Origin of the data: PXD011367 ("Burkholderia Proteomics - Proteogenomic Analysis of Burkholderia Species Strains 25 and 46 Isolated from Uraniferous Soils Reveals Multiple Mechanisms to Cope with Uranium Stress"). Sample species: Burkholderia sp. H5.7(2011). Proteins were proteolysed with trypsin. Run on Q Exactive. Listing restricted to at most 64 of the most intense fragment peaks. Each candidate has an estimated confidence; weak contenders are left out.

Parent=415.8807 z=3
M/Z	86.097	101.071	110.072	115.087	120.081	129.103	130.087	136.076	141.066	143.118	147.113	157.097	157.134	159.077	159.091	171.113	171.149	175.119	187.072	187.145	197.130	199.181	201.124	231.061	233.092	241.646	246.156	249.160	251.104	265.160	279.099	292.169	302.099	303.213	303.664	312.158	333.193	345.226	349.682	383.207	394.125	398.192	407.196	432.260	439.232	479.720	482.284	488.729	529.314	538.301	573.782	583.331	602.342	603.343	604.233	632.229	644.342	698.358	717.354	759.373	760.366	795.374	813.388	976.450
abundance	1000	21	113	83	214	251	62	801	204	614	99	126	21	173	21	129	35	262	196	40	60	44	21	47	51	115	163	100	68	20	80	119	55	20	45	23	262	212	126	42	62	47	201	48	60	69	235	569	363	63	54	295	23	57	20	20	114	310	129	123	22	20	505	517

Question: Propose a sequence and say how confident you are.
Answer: VGIYDDTHVAR
Confidence: 0.99

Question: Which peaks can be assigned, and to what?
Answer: {"immonium L/I": 86.10, "immonium H": 110.07, "a_2": 129.10, "immonium Y": 136.08, "int(GI-CO)": 143.12, "b_2": 157.10, "int(GI)": 171.11, "y_1": 175.12, "int(DD)": 231.06, "y_4++": 241.65, "y_2": 246.16, "int(YD-CO)": 251.10, "int(YD)": 279.10, "y_5++": 292.17, "y_3": 345.23, "y_6++": 349.68, "int(YDD)": 394.13, "y_7-H2O++": 398.19, "y_7++": 407.20, "y_8-H2O++": 479.72, "y_4": 482.28, "y_8++": 488.73, "y_10++": 573.78, "y_5": 583.33, "y_6": 698.36, "y_7-H2O": 795.37, "y_7": 813.39, "y_8": 976.45}

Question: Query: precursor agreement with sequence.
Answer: Error in ppm: +4.3 (calculated m/z 415.8789).